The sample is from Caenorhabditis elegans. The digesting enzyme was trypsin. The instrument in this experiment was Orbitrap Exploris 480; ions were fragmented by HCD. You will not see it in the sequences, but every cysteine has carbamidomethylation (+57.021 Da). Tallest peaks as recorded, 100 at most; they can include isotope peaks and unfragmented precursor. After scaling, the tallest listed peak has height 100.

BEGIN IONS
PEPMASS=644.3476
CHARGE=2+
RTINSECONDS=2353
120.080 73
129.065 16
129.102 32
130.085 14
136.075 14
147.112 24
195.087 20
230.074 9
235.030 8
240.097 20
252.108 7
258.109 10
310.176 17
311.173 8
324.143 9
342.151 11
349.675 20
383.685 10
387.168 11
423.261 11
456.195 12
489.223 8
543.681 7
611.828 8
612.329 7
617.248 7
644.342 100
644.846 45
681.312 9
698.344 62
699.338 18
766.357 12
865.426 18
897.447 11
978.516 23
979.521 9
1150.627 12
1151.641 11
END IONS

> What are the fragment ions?
147.11 (y(1) +K), 310.18 (y(2) +Y), 423.26 (y(3) +L), 1150.63 (y(10)), 195.09 (b(2) +HG), 342.15 (b(3) +F), 456.20 (b(4) +N), 766.36 (b(7) +PVN), 383.69 (b(7)++), 865.43 (b(8) +V), 978.52 (b(9) +L), 129.10 (y(1)-H2O), 130.09 (y(1)-NH3), 324.14 (b(3)-H2O), 644.34 (parent++), 311.17 (int(NPV)), 120.08 (immonium F), 136.08 (immonium Y), 644.85 (parent++ iso1), 979.52 (b(9) iso1)

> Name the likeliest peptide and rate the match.
HGFNPVNVLYK, probability 99%

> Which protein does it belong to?
HORMA domain-containing protein (htp-1, Q20305), residues 272 to 282.